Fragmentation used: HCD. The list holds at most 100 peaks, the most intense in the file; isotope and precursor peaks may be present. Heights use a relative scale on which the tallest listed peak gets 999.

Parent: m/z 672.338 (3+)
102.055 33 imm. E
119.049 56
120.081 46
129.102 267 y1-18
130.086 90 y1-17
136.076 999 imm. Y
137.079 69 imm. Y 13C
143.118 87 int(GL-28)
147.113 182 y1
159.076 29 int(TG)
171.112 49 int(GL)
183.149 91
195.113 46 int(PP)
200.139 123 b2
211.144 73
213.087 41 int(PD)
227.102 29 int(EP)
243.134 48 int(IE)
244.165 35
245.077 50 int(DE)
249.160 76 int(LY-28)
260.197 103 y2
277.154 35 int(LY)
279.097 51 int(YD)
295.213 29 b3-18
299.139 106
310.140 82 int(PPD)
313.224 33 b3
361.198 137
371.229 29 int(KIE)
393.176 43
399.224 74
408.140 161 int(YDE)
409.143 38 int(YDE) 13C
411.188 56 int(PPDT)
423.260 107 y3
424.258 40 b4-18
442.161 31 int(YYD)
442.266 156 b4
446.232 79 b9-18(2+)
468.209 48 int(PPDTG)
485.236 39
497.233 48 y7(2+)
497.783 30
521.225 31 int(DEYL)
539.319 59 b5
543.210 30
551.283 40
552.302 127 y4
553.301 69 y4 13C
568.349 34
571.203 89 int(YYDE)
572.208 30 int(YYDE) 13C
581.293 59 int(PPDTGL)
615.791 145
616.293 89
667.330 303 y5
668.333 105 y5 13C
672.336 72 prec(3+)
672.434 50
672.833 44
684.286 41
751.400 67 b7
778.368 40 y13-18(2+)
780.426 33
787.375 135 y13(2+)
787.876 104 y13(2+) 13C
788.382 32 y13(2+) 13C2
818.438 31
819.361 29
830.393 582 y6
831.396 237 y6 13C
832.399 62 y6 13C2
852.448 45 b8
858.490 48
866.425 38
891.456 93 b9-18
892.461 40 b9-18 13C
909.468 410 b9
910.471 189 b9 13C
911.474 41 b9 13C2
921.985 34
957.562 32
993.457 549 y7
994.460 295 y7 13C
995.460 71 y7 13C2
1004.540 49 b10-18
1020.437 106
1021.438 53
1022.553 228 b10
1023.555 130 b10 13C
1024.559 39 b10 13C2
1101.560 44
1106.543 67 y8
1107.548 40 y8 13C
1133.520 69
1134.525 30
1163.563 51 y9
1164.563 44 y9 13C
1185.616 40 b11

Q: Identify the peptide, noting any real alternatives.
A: AKIEPPDTGLYYDEYLK
How sure: 0.99